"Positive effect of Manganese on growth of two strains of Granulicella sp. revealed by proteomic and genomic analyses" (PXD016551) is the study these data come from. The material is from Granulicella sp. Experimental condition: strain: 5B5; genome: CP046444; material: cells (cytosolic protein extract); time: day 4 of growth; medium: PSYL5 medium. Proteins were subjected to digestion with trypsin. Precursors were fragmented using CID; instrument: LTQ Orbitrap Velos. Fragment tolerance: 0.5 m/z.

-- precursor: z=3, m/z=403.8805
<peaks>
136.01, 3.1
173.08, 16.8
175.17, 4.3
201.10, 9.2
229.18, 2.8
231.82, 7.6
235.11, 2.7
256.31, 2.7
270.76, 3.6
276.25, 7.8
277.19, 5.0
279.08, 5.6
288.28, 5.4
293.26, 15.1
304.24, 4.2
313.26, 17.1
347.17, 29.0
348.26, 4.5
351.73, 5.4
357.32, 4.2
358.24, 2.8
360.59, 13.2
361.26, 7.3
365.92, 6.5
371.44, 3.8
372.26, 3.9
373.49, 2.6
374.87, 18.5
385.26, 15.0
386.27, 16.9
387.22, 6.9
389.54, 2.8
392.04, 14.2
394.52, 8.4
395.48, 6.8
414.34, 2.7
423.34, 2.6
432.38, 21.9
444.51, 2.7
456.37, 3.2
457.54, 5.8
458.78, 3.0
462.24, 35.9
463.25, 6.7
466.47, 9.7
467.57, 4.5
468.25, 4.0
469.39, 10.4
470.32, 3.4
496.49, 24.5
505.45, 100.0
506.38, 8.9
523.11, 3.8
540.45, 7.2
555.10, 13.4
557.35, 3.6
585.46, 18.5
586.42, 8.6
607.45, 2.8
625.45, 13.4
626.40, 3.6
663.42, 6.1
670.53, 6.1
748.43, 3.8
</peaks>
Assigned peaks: 175.17 y1+, 276.25 y2+, 347.17 y3+, 462.24 y4+, 625.45 y5+, 313.26 y5++, 505.45 y8++, 555.10 y9++, 201.10 b2+, 357.32 b3+, 456.37 b4+, 585.46 b5+, 293.26 b5++, 748.43 b6+, 374.87 b6++, 432.38 b7++, 496.49 y8-H2O++, 173.08 a2+, 136.01 immonium Y, 463.25 y4+ isotope, 586.42 b5+ isotope, 626.40 y5+ isotope
Best match: TVRVEYDATR
How sure: 99%
Modified residues: none
Chemical formula: C51H84N16O18
Monoisotopic mass: 1208.6149 Da
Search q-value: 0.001
From protein: HMA domain-containing protein (GRAN_4415, A0A4Q0T1A6)
Order not shown by the fragments: none